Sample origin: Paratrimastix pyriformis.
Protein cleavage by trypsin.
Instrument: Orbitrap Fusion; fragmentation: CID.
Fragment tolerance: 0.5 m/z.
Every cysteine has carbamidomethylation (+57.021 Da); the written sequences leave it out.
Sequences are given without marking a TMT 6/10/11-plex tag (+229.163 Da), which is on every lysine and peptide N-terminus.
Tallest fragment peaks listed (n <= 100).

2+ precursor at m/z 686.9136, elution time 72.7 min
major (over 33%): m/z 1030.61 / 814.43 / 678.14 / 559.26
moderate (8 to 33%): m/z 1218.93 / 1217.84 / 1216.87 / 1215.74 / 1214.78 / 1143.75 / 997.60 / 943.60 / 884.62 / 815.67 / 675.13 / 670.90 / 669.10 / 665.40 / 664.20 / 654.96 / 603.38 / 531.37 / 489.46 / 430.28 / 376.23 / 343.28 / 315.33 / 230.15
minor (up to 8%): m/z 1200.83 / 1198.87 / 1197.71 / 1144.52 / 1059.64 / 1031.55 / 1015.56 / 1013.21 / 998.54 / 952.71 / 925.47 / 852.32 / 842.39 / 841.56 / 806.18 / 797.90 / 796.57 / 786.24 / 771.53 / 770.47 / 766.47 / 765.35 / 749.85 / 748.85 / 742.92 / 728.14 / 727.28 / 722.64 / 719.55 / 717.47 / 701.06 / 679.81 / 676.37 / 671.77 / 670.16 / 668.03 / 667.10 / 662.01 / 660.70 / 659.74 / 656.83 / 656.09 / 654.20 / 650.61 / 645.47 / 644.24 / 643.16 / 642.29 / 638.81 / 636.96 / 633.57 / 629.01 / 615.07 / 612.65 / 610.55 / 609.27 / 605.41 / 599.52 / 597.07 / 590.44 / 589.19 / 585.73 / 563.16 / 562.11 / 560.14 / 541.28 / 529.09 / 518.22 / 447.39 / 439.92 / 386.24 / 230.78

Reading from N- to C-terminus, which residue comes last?
Lysine, written K.

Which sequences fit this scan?
1) ISEPNNLK (0.99)

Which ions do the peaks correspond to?
315.33: a1; 343.28: b1; 376.23: y1; 430.28: b2; 489.46: y2; 531.37: a3; 541.28: b3-H2O; 559.26: b3; 560.14: b3 M+1; 603.38: y3; 678.14: precursor-H2O++; 717.47: y4; 770.47: b5; 771.53: b5 M+1; 814.43: y5; 884.62: b6; 943.60: y6; 997.60: b7; 998.54: b7 M+1; 1030.61: y7; 1031.55: y7 M+1

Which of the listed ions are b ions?
b1, b2, b3, b5, b6 and b7.

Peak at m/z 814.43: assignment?
m/z 814.43 represents y5, namely the last 5 residues (PNNLK), charge 1+.

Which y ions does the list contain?
y1, y2, y3, y4, y5, y6 and y7.

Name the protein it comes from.
Calcium-binding protein 39 (PAPYR_3009, A0ABQ8UNK6), residues 249 to 256.